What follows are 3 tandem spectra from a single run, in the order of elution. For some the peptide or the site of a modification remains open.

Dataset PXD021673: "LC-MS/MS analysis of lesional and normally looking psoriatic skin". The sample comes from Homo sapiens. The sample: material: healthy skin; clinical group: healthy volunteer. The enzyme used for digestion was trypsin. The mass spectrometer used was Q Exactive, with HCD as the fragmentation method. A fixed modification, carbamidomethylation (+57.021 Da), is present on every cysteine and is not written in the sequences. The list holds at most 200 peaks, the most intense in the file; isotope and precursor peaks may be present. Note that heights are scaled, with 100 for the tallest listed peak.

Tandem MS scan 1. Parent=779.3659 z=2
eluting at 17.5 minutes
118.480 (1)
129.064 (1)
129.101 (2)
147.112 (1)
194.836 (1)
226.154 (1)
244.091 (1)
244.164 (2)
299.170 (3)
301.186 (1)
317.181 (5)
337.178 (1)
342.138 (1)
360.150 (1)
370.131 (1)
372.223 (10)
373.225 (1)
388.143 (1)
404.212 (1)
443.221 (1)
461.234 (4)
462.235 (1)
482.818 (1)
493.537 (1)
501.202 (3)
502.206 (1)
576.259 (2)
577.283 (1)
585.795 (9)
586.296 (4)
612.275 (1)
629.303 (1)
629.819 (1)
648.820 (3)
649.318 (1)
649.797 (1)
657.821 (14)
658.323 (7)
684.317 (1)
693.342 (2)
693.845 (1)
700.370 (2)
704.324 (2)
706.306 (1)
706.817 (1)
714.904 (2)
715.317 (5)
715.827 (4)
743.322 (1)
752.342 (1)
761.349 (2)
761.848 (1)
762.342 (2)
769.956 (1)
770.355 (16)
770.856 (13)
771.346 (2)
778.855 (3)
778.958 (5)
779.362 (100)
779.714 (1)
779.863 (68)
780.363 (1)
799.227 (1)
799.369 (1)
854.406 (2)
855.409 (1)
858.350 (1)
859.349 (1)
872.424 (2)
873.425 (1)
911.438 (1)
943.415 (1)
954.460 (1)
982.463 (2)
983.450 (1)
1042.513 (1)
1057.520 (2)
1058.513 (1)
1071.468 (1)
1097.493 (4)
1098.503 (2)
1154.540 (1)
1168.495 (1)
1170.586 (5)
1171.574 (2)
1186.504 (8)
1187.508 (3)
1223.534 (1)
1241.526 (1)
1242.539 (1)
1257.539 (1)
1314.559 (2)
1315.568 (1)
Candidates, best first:
1. GDRGDAGPKGADGSP[Oxidation]GK | 0.75
Identified fragments: 129.101 = y1-H2O | 147.112 = y1 | 244.091 = internal GDA | 299.170 = y3-H2O | 317.181 = y3 | 404.212 = y4 | 443.221 = y5-H2O | 461.234 = y5 | 462.235 = y5 isotope | 501.202 = b5 | 502.206 = b5 isotope | 576.259 = y6 | 612.275 = b14-H2O(2+) | 693.342 = y15(2+) | 693.845 = y15(2+) isotope | 704.324 = y8 | 706.306 = b16(2+) | 770.355 = prec-H2O(2+) | 770.856 = prec-H2O(2+) isotope | 779.362 = prec(2+) | 779.863 = prec(2+) isotope | 780.363 = prec(2+) 2nd isotope | 854.406 = b9 | 855.409 = b9 isotope | 911.438 = b10 | 982.463 = b11 | 1057.520 = y12 | 1097.493 = b12 | 1098.503 = b12 isotope | 1154.540 = y13-H2O | 1223.534 = b14-H2O | 1241.526 = b14 | 1242.539 = b14 isotope

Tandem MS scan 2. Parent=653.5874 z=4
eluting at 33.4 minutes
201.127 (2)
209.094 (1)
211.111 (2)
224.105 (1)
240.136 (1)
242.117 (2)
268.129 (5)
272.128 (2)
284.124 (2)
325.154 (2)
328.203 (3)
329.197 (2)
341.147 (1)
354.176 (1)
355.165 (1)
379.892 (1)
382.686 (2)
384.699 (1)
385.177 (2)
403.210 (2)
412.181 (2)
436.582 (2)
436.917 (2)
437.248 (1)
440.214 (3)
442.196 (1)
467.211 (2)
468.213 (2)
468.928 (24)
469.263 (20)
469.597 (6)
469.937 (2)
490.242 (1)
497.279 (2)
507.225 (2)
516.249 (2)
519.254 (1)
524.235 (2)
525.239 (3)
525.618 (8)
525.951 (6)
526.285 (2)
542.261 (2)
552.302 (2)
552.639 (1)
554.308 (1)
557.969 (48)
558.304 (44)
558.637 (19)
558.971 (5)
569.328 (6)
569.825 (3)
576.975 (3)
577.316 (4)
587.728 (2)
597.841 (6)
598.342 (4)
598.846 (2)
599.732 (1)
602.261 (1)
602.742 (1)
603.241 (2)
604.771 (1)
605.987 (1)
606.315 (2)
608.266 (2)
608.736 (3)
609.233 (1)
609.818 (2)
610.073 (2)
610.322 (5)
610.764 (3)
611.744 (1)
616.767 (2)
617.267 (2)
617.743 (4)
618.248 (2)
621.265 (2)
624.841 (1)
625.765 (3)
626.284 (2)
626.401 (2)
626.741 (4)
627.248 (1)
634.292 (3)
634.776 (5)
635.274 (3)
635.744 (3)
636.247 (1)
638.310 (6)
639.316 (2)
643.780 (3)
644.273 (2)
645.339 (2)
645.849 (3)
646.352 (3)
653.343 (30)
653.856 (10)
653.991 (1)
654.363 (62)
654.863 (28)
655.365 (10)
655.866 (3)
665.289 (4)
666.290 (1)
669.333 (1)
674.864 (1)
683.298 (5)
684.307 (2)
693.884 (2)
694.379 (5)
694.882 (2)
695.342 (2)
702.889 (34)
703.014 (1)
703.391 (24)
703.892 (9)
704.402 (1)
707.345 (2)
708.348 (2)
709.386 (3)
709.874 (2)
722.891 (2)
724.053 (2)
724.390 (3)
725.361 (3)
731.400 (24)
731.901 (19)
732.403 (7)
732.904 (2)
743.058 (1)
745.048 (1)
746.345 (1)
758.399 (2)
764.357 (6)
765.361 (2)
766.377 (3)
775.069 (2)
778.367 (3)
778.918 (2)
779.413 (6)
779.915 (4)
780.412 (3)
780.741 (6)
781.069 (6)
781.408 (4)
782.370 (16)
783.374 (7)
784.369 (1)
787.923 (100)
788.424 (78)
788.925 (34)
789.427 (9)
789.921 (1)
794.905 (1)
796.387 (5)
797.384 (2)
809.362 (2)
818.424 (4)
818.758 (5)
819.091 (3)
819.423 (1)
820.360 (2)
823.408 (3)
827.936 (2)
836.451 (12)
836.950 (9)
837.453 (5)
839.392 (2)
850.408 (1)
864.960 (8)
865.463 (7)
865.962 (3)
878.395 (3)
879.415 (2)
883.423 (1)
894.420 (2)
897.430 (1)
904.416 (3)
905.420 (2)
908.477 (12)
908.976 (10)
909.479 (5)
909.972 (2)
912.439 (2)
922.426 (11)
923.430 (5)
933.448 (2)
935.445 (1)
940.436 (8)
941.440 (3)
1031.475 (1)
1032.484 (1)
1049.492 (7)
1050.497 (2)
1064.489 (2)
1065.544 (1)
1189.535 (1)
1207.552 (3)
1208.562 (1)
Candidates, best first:
1. TGP[Oxidation]P[Oxidation]GPSGISGPP[Oxidation]GPP[Oxidation]GPAGKEGLRGPR | 0.50
2. TGPP[Oxidation]GP[Oxidation]SGISGPP[Oxidation]GPP[Oxidation]GPAGKEGLRGPR | 0.15
Identified fragments under the best match: 268.129 = internal P[Oxidation]GP | 272.128 = b3 | 284.124 = internal GP[Oxidation]P[Oxidation] | 328.203 = y6(2+) | 329.197 = y3 | 341.147 = internal GP[Oxidation]P[Oxidation]G | 379.892 = y11(3+) | 385.177 = b4 | 412.181 = internal P[Oxidation]GPSG | 436.582 = y13(3+) | 436.917 = y13(3+) isotope | 437.248 = y13(3+) 2nd isotope | 442.196 = b5 | 468.213 = internal P[Oxidation]P[Oxidation]GPS | 468.928 = y14(3+) | 469.263 = y14(3+) isotope | 469.597 = y14(3+) 2nd isotope | 525.618 = y16(3+) | 525.951 = y16(3+) isotope | 526.285 = y16(3+) 2nd isotope | 557.969 = y17(3+) | 558.304 = y17(3+) isotope | 558.637 = y17(3+) 2nd isotope | 558.971 = y17(3+) 3rd isotope | 569.328 = y11(2+) | 569.825 = y11(2+) isotope | 576.975 = y18(3+) | 597.841 = y12(2+) | 598.342 = y12(2+) isotope | 598.846 = y12(2+) 2nd isotope | 605.987 = y19(3+) | 608.266 = b7-H2O | 626.284 = b7 | 645.849 = y13-NH3(2+) | 646.352 = y13-NH3(2+) isotope | 665.289 = b8-H2O | 666.290 = b8-H2O isotope | 683.298 = b8 | 684.307 = b8 isotope | 693.884 = y14-H2O(2+) | 694.379 = y14-NH3(2+) | 694.882 = y14-NH3(2+) isotope | 702.889 = y14(2+) | 703.391 = y14(2+) isotope | 703.892 = y14(2+) 2nd isotope | 722.891 = y15-NH3(2+) | 724.053 = y23(3+) | 724.390 = y23(3+) isotope | 731.400 = y15(2+) | 731.901 = y15(2+) isotope | 732.403 = y15(2+) 2nd isotope | 732.904 = y15(2+) 3rd isotope | 743.058 = y24(3+) | 778.367 = b9-H2O | 778.918 = y16-H2O(2+) | 779.413 = y16-NH3(2+) | 779.915 = y16-NH3(2+) isotope | 780.412 = y16-NH3(2+) 2nd isotope | 780.741 = y25(3+) | 781.069 = y25(3+) isotope | 781.408 = y25(3+) 2nd isotope | 787.923 = y16(2+) | 788.424 = y16(2+) isotope | 788.925 = y16(2+) 2nd isotope | 789.427 = y16(2+) 3rd isotope | 796.387 = b9 | 797.384 = b9 isotope | 818.424 = y26(3+) | 818.758 = y26(3+) isotope | 819.091 = y26(3+) 2nd isotope | 819.423 = y26(3+) 3rd isotope | 827.936 = y17-NH3(2+) | 836.451 = y17(2+) | 836.950 = y17(2+) isotope | 837.453 = y17(2+) 2nd isotope | 864.960 = y18(2+) | 865.463 = y18(2+) isotope | 865.962 = y18(2+) 2nd isotope | 883.423 = b10 | 908.477 = y19(2+) | 908.976 = y19(2+) isotope | 909.479 = y19(2+) 2nd isotope | 912.439 = a11 | 922.426 = b11-H2O | 923.430 = b11-H2O isotope | 940.436 = b11 | 941.440 = b11 isotope | 1207.552 = b14 | 1208.562 = b14 isotope

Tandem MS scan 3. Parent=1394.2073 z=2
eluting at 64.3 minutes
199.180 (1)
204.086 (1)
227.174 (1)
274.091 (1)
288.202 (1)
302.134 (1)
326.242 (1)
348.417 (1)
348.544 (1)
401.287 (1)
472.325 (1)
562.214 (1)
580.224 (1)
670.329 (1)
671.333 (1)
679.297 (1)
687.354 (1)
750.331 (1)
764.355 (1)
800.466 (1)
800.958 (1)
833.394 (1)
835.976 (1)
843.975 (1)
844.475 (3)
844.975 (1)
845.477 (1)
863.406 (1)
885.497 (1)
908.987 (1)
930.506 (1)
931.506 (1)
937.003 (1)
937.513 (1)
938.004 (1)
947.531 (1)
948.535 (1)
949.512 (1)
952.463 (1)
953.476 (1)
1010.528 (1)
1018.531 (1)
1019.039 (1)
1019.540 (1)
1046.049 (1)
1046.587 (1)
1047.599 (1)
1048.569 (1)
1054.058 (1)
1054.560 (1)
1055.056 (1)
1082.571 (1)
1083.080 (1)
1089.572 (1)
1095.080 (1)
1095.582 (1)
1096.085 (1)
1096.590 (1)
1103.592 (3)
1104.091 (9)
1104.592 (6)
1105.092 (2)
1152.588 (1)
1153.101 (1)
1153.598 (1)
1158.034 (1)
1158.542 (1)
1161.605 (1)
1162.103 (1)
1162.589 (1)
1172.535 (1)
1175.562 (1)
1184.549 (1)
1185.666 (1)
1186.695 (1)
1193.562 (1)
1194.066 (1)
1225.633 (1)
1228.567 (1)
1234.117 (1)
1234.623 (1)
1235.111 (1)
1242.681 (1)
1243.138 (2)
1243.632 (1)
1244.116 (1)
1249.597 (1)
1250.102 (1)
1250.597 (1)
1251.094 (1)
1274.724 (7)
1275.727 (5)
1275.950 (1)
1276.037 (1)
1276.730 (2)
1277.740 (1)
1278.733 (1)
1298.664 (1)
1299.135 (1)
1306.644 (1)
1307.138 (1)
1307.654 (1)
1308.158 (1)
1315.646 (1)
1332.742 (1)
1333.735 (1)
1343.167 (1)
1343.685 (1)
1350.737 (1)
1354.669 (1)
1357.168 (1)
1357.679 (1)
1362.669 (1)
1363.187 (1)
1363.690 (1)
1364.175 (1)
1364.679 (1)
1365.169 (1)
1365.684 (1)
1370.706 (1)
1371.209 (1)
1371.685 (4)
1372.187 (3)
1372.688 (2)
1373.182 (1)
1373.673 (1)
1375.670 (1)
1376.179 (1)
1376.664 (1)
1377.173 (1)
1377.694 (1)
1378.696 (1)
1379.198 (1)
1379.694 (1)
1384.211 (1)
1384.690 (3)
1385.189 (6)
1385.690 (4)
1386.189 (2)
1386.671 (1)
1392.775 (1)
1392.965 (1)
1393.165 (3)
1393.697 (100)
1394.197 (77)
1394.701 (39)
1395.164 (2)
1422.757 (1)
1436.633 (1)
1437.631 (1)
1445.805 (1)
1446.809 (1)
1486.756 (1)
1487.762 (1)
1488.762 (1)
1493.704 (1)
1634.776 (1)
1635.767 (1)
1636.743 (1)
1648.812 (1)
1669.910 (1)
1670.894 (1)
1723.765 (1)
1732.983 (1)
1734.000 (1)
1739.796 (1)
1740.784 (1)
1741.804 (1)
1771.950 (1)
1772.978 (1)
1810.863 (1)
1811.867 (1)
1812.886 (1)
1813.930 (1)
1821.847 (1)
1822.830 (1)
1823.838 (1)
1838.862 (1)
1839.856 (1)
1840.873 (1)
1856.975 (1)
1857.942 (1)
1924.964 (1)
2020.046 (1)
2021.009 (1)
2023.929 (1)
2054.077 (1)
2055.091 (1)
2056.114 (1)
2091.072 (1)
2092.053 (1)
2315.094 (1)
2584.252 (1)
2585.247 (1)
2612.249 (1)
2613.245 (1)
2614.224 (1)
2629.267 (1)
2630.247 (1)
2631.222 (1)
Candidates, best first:
1. TAEYDVAYGESHLFRVPSYQ[Deamidated]ALLR with an M+1 precursor | 0.90
Source protein: Collagen alpha-1(VI) chain (COL6A1, P12109)
Taxon: Homo sapiens
Identified fragments: 199.180 = internal LL-CO | 227.174 = internal LL | 288.202 = y2 | 302.134 = b3 | 401.287 = y3 | 472.325 = y4 | 562.214 = b5-H2O | 580.224 = b5 | 679.297 = b6 | 750.331 = b7 | 800.958 = y13(2+) | 844.475 = y14(2+) | 844.975 = y14(2+) isotope | 845.477 = y14(2+) 2nd isotope | 908.987 = y15(2+) | 930.506 = y8-H2O | 931.506 = y8-H2O isotope | 937.513 = y16(2+) | 1010.528 = y17-NH3(2+) | 1019.039 = y17(2+) | 1019.540 = y17(2+) isotope | 1046.049 = y18-NH3(2+) | 1054.560 = y18(2+) | 1055.056 = y18(2+) isotope | 1095.080 = y19-H2O(2+) | 1095.582 = y19-NH3(2+) | 1096.085 = y19-NH3(2+) isotope | 1096.590 = y19-NH3(2+) 2nd isotope | 1104.091 = y19(2+) | 1104.592 = y19(2+) isotope | 1105.092 = y19(2+) 2nd isotope | 1152.588 = y20-H2O(2+) | 1158.034 = b20(2+) | 1158.542 = b20(2+) isotope | 1161.605 = y20(2+) | 1162.103 = y20(2+) isotope | 1184.549 = b21-H2O(2+) | 1185.666 = y10-H2O | 1193.562 = b21(2+) | 1194.066 = b21(2+) isotope | 1234.117 = y21-H2O(2+) | 1234.623 = y21-NH3(2+) | 1243.138 = y21(2+) | 1243.632 = y21(2+) isotope | 1250.102 = b22(2+) | 1250.597 = b22(2+) isotope | 1251.094 = b22(2+) 2nd isotope | 1298.664 = y22-H2O(2+) | 1299.135 = y22-NH3(2+) | 1306.644 = b23(2+) | 1307.138 = b23(2+) isotope | 1332.742 = y11-H2O | 1333.735 = y11-H2O isotope | 1343.167 = y23(2+) | 1350.737 = y11 | 1384.690 = prec-H2O(2+) | 1385.189 = prec-H2O(2+) isotope | 1385.690 = prec-H2O(2+) 2nd isotope | 1386.189 = prec-H2O(2+) 3rd isotope | 1393.697 = prec(2+) | 1394.197 = prec(2+) isotope | 1394.701 = prec(2+) 2nd isotope | 1436.633 = b13 | 1437.631 = b13 isotope | 1445.805 = y12-H2O | 1446.809 = y12-NH3 | 1669.910 = y14-H2O | 1670.894 = y14-NH3 | 1739.796 = b15 | 1821.847 = b16-NH3 | 1838.862 = b16 | 1839.856 = b16 isotope | 1840.873 = b16 2nd isotope | 1856.975 = y16-NH3 | 2020.046 = y17-NH3 | 2091.072 = y18-NH3 | 2315.094 = b20 | 2612.249 = b23 | 2613.245 = b23 isotope